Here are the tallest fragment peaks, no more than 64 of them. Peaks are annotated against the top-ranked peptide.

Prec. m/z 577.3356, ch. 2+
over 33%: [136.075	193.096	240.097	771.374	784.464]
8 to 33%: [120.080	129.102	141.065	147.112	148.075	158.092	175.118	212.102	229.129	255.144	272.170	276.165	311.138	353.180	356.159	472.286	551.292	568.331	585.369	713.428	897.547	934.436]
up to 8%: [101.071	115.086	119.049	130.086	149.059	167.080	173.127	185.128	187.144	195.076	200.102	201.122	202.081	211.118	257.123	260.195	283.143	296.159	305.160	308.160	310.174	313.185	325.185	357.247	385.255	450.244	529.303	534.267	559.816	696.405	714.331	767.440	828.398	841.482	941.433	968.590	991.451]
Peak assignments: immonium Q = 101.07, a1 = 158.09, y1 = 175.12, a2 = 229.13, b2-17 = 240.10, y2-17 = 255.14, b2 = 257.12, y2 = 272.17, internal-LAQ = 313.19, b3-17 = 353.18, y3 = 385.26, y4 = 472.29, b5-18 = 551.29, precursor-18^2 = 568.33, y5 = 585.37, y6-17 = 696.41, y6 = 713.43, y7-17 = 767.44, y7 = 784.46, y8 = 897.55, y9 = 968.59
Sequences that fit: {"(cam)-QALAQISLPR": "likely"}
Measured neutral mass: 1152.657 Da

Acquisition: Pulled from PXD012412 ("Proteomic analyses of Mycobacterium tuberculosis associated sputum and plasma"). Organisms in this study: Mycobacterium tuberculosis and Homo sapiens. The sample: extract: FASP tryptic digest. Proteolytic enzyme: trypsin. For these measurements the instrument was Q Exactive and fragmentation was done by HCD.